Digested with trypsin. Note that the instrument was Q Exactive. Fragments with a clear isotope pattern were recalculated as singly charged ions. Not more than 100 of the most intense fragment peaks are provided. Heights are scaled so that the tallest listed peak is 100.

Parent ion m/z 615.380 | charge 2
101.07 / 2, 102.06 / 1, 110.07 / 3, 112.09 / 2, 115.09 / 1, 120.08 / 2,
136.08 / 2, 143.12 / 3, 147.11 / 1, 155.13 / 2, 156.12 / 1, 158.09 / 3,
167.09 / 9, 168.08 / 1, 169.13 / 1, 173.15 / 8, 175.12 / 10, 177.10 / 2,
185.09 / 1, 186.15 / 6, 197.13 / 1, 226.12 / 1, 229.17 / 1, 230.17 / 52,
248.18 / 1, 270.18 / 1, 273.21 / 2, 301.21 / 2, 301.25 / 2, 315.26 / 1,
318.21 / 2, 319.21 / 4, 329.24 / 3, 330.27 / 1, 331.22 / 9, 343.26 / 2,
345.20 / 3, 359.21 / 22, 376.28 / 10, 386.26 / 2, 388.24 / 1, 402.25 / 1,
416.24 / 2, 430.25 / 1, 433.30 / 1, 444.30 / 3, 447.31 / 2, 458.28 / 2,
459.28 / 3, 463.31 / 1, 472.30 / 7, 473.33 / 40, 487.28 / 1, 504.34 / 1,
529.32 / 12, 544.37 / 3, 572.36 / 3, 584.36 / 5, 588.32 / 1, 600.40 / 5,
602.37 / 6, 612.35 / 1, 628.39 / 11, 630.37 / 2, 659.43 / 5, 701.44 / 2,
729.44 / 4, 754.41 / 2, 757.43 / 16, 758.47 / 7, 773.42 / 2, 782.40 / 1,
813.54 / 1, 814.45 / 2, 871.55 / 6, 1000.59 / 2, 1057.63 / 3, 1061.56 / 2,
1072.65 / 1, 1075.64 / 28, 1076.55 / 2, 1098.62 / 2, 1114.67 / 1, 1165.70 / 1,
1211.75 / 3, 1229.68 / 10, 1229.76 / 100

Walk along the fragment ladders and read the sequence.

Neutral precursor mass: 1228.745 Da, from m/z 615.380 at charge 2+.

Reading from the C-terminal end, the y series starts at water plus a proton (19.018):
y1 376.28: +357.26 = K(+229.16)
y2 473.33: +97.05 = P
y3 602.37: +129.04 = E
y4 701.44: +99.07 = V
y5 758.47: +57.03 = G
y6 871.55: +113.08 = L/I
Last y ion to whole peptide (MH+): 358.20 = E with the terminal +229.16

The b series goes from the N-terminus, and its starting value is a proton (1.007):
b1 359.21: +358.20 = E with the terminal +229.16
b2 472.30: +113.09 = L/I
b3 529.32: +57.02 = G
b4 628.39: +99.07 = V
b5 757.43: +129.04 = E
Beyond the last b ion, up to the whole peptide (MH+, less water): 454.31 = maybe K(+229.16) + P; order not shown

matched_peptide = (tmt)-ELGVEPK(tmt); calculated_mass = 1228.743 Da. Caveat: nothing in these steps tells L from I.

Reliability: confident, 99%
Matched peaks:
102.06: imm(E)
230.17: tag ion
270.18: int LGV
331.22: a1
359.21: b1
376.28: y1
444.30: a2
472.30: b2
473.33: y2
529.32: b3
584.36: y3-H2O
600.40: a4
602.37: y3
628.39: b4
701.44: y4
729.44: a5
757.43: b5
758.47: y5
871.55: y6
1229.76: p